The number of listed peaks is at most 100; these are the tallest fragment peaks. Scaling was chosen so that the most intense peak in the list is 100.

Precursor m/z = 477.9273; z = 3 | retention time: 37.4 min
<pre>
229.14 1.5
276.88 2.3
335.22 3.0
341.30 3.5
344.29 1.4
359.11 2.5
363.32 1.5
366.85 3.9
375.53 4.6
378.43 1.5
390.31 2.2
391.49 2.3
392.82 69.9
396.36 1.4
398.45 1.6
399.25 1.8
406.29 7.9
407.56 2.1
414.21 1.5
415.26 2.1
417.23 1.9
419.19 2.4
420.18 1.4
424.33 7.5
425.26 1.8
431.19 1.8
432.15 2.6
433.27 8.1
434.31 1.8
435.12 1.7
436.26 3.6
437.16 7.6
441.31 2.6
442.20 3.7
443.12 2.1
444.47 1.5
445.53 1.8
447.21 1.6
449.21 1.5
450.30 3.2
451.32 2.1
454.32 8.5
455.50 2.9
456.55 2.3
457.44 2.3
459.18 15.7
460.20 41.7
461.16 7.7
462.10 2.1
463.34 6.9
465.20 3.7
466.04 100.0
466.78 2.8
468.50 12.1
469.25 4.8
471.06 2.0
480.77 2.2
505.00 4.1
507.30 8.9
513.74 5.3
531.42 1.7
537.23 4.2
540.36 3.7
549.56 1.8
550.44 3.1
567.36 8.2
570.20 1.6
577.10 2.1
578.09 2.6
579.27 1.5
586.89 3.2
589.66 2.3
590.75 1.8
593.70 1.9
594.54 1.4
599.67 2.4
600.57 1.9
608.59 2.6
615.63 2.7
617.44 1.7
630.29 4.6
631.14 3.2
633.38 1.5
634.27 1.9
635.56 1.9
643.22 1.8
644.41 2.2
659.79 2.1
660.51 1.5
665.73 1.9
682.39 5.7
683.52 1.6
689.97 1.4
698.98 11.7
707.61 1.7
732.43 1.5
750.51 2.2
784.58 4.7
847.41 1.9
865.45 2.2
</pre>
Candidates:
* QIVIIDDQTATSK 99%
Modified residues: none; Theoretical neutral mass: 1430.7617 Da; Error: -1.1 ppm; Share of listed intensity explained: 12%; Bond coverage: 7 of 12; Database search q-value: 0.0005; Precursor neutral mass: 1430.760 Da
Peaks accounted for:
| m/z | ion |
|---|---|
| 335.22 | y3+ |
| 406.29 | y4+ |
| 507.30 | y5+ |
| 865.45 | y8+ |
| 433.27 | y8++ |
| 341.30 | b3+ |
| 454.32 | b4+ |
| 567.36 | b5+ |
| 682.39 | b6+ |
| 436.26 | b4-H2O+ |
| 455.50 | b4+ M+1 |
| 683.52 | b6+ M+1 |

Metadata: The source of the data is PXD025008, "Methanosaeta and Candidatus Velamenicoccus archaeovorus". Conditions of this sample: run type: fraction series; organism: Methanosaeta and Candidatus Velamenicoccus archaeovorus (enrichment culture); material: cells; medium: methanogenic medium with limonene as carbon source; fraction: gel slice 02. enzyme=trypsin. The fragmentation method was CID, and the measurements were made on LTQ Orbitrap Velos. Expect fragment mass errors of up to 0.5 m/z.